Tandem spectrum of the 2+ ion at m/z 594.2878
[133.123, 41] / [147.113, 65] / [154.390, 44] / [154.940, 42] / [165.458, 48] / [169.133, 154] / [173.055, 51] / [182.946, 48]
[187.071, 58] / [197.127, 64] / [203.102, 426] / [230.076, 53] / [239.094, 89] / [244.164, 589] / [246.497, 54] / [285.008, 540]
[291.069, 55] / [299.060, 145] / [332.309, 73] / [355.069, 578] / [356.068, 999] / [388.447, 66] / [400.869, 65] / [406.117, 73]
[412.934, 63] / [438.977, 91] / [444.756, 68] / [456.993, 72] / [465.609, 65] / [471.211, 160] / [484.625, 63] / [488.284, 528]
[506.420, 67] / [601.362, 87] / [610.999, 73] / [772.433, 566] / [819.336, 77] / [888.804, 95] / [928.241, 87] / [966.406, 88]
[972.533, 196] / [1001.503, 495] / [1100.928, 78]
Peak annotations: [(244.164, "y2"), (772.433, "y7"), (488.284, "y4"), (1001.503, "y10"), (601.362, "y5"), (147.113, "y1"), (187.071, "b2"), (230.076, "internal-DGG")]
Candidate peptides:
1) ADGGDGNLPFPK [0.99]
Monoisotopic mass: 1186.5619 Da | Precursor mass error: -0.7 ppm | Bonds covered: 6 of 11 | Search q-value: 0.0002 | Precursor neutral mass: 1186.561 Da | Order taken from the database: A1-D2, G3-D5, G6-N7, P9-F10

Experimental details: The sample is from Arabidopsis thaliana. Digestion of the proteins employed trypsin. Source instrument: Q Exactive. Note that fragments of known charge are reported as if singly charged.